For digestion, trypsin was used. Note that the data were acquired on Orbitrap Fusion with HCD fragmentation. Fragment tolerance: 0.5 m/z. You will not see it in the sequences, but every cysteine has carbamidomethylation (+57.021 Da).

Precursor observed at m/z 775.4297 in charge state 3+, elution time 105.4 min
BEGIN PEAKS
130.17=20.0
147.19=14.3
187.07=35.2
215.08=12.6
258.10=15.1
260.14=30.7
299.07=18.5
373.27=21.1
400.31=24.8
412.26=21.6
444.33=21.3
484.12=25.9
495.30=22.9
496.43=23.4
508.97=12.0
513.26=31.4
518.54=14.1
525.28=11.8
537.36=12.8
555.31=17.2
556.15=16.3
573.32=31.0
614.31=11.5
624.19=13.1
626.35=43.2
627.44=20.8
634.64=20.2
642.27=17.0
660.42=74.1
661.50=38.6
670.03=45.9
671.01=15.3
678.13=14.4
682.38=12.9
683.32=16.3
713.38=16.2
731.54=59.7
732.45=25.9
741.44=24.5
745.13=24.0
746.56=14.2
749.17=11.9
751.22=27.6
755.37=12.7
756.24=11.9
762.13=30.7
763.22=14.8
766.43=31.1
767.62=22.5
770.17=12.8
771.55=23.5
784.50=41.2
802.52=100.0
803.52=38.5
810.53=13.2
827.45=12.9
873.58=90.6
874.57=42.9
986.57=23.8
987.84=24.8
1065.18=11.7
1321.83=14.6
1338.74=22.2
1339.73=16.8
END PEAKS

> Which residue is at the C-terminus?
K = lysine.

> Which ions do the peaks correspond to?
y1-NH3 130.17
y1 147.19
a2 187.07
b2 215.08
y2 260.14
y3 373.27
b4 400.31
y4 444.33
b5-H2O 495.30
b5 513.26
y5-H2O 555.31
y5 573.32
b6 626.35
b6+i 627.44
b13²⁺ 634.64
y6 660.42
y6+i 661.50
b14²⁺ 670.03
b7 683.32
y7-H2O or y15-H2O²⁺ 713.38
y7 731.54
y7+i 732.45
b16²⁺ 762.13
b8-H2O 766.43
b8 784.50
y8 802.52
y8+i 803.52
y9 873.58
y9+i 874.57
y10 986.57
b14 1338.74
b14+i 1339.73

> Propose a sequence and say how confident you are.
  TLGQLIGTPEAGEALAAASEAILK (prob. 0.99)

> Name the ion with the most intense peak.
That's y8 at m/z 802.52, in other words the last 8 residues (AASEAILK), charge 1+.

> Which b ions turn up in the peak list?
b2, b4, b5, b6, b7, b8, b13, b14 and b16.

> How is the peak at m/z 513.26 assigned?
The annotation at m/z 513.26 is b5, which stands for the first 5 residues (TLGQL), charge 1+.

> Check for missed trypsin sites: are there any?
No missed cleavages.